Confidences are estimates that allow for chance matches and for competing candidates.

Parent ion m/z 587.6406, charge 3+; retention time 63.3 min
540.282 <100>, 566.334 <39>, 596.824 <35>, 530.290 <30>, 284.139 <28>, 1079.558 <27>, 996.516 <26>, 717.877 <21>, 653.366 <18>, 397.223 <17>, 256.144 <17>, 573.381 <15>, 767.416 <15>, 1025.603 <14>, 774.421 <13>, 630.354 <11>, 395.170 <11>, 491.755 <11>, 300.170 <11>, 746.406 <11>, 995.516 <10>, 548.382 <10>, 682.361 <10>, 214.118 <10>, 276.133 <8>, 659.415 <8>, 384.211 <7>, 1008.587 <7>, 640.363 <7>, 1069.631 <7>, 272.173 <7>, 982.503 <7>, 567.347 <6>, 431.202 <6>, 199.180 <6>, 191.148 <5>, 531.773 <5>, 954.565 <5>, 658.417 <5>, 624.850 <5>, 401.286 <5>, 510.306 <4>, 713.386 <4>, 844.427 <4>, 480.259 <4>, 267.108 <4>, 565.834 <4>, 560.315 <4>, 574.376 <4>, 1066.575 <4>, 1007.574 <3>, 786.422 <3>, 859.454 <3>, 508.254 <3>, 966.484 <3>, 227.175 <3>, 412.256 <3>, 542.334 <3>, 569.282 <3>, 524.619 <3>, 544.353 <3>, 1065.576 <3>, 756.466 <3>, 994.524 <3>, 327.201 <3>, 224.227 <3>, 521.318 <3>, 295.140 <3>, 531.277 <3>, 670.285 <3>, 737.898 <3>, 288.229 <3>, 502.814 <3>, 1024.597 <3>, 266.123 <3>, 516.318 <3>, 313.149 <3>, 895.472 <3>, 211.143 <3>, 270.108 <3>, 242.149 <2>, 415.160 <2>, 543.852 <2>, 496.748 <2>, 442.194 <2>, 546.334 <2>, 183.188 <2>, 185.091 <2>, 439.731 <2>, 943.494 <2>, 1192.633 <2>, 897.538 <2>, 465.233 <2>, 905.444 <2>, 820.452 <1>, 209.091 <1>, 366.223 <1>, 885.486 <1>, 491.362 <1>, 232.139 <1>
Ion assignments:
| m/z | ion |
|---|---|
| 540.282 | y9++ |
| 596.824 | y10++ |
| 530.290 | y13+++ |
| 1079.558 | y9 |
| 653.366 | y11++ |
| 397.223 | internal PWL |
| 767.416 | y6 |
| 630.354 | y5 |
| 491.755 | y8++ |
| 746.406 | y12++ |
| 384.211 | y6++ |
| 982.503 | y8 |
| 531.773 | y9-NH3++ |
| 401.286 | y3 |
| 510.306 | internal PWLL |
| 786.422 | y13-NH3++ |
| 295.140 | internal PSQ-H2O |
| 531.277 | y9-H2O++ |
| 737.898 | y12-NH3++ |
| 516.318 | y4 |
| 313.149 | internal PSQ |
| 895.472 | y7 |
| 270.108 | b2 |
| 439.731 | y7-NH3++ |
| 1192.633 | y10 |
Top hit: (+43.01)-EPWLLPSQHNDIIR
Confidence: confident
PTMs: carbamylation on the N-terminus; Elemental formula: C79H121N23O23; Bonds covered: 11 of 13; Protein match: Neutral alpha-glucosidase AB (GANAB, Q14697); Observed mass: 1759.900 Da; Order taken from the database: I12-R14

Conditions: Organism(s): Homo sapiens. Conditions of this sample: strain: BT-474; material: cultured breast cancer cells; extract: full proteome, hydrophilic strong anion exchange fractionation; fraction: 12. Proteolysis was carried out with trypsin. MS2 fragmentation method: HCD.